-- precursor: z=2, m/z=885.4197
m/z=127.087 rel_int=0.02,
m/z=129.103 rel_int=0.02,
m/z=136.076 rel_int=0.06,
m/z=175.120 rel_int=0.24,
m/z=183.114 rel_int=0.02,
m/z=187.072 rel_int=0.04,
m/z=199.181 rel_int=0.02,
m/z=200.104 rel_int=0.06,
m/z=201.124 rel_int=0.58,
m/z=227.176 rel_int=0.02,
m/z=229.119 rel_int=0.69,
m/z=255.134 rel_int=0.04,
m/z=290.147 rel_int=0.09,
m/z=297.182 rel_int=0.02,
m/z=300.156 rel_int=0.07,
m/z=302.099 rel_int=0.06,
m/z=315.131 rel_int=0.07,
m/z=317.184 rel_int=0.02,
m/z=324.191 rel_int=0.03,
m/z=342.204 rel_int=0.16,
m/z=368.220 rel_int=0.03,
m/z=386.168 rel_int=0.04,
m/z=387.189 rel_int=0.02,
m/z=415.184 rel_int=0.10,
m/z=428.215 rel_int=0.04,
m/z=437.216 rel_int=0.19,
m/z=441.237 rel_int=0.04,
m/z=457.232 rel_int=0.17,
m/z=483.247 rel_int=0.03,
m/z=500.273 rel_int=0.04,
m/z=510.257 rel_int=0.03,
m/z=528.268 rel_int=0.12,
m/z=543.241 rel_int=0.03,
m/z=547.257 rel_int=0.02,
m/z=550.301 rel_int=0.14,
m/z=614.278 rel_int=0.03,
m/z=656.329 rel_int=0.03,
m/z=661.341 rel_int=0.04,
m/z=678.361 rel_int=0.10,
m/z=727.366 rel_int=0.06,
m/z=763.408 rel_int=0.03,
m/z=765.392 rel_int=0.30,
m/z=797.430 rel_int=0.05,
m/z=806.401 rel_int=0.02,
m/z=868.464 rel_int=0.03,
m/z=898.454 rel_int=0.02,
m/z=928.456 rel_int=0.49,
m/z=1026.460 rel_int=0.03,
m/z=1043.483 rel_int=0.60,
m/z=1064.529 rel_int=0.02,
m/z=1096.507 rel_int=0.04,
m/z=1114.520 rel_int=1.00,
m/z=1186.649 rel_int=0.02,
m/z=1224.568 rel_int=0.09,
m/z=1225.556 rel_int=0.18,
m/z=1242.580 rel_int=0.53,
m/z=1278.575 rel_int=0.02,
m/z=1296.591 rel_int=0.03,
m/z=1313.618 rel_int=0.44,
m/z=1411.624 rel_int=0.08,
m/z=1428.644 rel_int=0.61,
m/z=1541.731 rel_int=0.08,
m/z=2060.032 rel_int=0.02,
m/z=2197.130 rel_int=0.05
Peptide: DLLDAQADYSQLFDR, near certain, 99%
Modifications: none
Theoretical neutral mass: 1768.8268 Da
Mass error: -1.1 ppm
Share of listed intensity explained: 90%
Neutral mass: 1768.825 Da
Ions assigned: 136.076 -> Y immonium; 175.120 -> y1; 187.072 -> internal DA; 199.181 -> internal LL-CO; 200.104 -> internal AQ; 201.124 -> a2; 227.176 -> internal LL; 229.119 -> b2; 290.147 -> y2; 300.156 -> internal LDA; 315.131 -> internal DAQ; 324.191 -> b3-H2O; 342.204 -> b3; 386.168 -> internal DAQA; 428.215 -> internal LDAQ; 437.216 -> y3; 457.232 -> b4; 500.273 -> a5; 510.257 -> b5-H2O; 528.268 -> b5; 550.301 -> y4; 656.329 -> b6; 678.361 -> y5; 727.366 -> b7; 765.392 -> y6; 928.456 -> y7; 1026.460 -> y8-NH3; 1043.483 -> y8; 1096.507 -> y9-H2O; 1114.520 -> y9; 1224.568 -> y10-H2O; 1225.556 -> y10-NH3; 1242.580 -> y10; 1296.591 -> y11-NH3; 1313.618 -> y11; 1411.624 -> y12-NH3; 1428.644 -> y12; 1541.731 -> y13

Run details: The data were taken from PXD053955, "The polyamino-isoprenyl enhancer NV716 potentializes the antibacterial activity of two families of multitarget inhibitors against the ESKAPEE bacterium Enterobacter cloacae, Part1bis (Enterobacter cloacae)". The sample analysed here came from Enterobacter cloacae. Experimental condition: strain: ATCC 23355; material: cell lysate; extract: streptavidin enrichment of click-labelled proteins. Protease: trypsin. Data acquired on Q Exactive Plus. Peaks come from MaxQuant's processed lists, in which most multiply charged fragments are given as 1+.